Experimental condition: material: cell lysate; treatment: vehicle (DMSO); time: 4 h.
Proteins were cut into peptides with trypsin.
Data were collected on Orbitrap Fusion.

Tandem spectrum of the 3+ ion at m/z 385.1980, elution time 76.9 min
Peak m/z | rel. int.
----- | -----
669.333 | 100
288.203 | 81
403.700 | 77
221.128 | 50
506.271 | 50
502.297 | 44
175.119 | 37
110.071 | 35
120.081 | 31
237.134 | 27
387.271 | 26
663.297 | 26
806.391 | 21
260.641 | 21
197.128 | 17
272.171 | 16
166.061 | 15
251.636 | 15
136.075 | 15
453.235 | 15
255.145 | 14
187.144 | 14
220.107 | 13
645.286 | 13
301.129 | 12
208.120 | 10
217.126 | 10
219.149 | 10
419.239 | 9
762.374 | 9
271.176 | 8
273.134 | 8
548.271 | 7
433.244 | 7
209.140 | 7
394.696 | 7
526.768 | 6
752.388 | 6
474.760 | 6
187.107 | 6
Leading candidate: TFVHYSFPR
Match probability: 0.99
Precursor mass error: +0.5 ppm
Explained intensity: 60%
Bond coverage: 8 of 8
Order taken from the database: none
Peaks accounted for: immonium H (110.071), immonium F (120.081), immonium Y (136.075), y1+ (175.119), int VH-CO (209.140), a2+ (221.128), int VH (237.134), y2-NH3+ (255.145), y2+ (272.171), int HY-CO (273.134), int HY (301.129), y6-H2O++ (394.696), y6++ (403.700), y3+ (419.239), y7++ (453.235), y4+ (506.271), y8++ (526.768), y5+ (669.333), y6+ (806.391)